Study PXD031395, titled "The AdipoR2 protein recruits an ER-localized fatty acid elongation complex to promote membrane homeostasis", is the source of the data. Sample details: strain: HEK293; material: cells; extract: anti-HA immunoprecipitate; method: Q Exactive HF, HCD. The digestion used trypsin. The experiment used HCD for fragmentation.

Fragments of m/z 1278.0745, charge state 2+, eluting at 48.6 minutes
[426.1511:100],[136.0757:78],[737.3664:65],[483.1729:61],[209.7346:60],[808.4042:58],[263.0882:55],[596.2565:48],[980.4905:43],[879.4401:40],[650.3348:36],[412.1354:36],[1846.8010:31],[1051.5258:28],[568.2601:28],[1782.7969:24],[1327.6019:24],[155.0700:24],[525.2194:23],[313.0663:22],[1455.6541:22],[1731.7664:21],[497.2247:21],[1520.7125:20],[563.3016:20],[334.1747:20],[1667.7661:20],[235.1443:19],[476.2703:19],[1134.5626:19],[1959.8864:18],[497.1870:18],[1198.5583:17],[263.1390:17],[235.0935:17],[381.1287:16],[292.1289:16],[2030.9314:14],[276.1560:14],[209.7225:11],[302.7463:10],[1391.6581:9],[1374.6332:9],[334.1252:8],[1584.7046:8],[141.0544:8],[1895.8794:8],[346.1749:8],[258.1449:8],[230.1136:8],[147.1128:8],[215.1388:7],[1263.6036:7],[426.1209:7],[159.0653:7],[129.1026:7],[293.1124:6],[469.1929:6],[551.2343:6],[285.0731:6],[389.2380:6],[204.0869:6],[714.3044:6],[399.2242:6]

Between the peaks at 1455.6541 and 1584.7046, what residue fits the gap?
The gap amounts to 129.0505; the matching residue is glutamate (E) at residue mass 129.0426.

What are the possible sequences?
LC[Methylthio]YVALDFEQEM[Oxidation]ATAASSSSLEK (confidence 0.99)

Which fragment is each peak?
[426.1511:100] b3,[136.0757:78] Imm-Y,[737.3664:65] y7,[483.1729:61] int C[Methylthio]YVA,[209.7346:60] ?,[808.4042:58] y8,[263.0882:55] b2,[596.2565:48] b5,[980.4905:43] y10,[879.4401:40] y9,[650.3348:36] y6,[412.1354:36] int C[Methylthio]YV,[1846.8010:31] y17,[1051.5258:28] y11,[568.2601:28] a5,[1782.7969:24] y17-CH4SO,[1327.6019:24] y13,[155.0700:24] ?,[525.2194:23] b4,[313.0663:22] int C[Methylthio]Y,[1455.6541:22] y14,[1731.7664:21] y16,[497.2247:21] a4,[1520.7125:20] y15-CH4SO,[563.3016:20] y5,[334.1747:20] int YVA,[1667.7661:20] y16-CH4SO,[235.1443:19] int YV-CO,[476.2703:19] y4,[1134.5626:19] y12-CH4SO,[1959.8864:18] y18,[497.1870:18] ?,[1198.5583:17] y12,[263.1390:17] int YV,[235.0935:17] a2,[381.1287:16] ?,[292.1289:16] ?,[2030.9314:14] y19,[276.1560:14] y2,[209.7225:11] ?,[302.7463:10] ?,[1391.6581:9] y14-CH4SO,[1374.6332:9] ?,[334.1252:8] ?,[1584.7046:8] y15,[141.0544:8] ?,[1895.8794:8] y18-CH4SO,[346.1749:8] ?,[258.1449:8] y2-H2O,[230.1136:8] int AAS,[147.1128:8] y1,[215.1388:7] ?,[1263.6036:7] y13-CH4SO,[426.1209:7] ?,[159.0653:7] ?,[129.1026:7] y1-H2O,[293.1124:6] ?,[469.1929:6] ?,[551.2343:6] ?,[285.0731:6] int C[Methylthio]Y-CO,[389.2380:6] y3,[204.0869:6] ?,[714.3044:6] ?,[399.2242:6] int VALD

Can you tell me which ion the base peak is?
The ion observed at m/z 426.1511 is b3. It represents the first 3 residues (LCY), charge 1+.

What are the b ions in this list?
b2, b3, b4 and b5.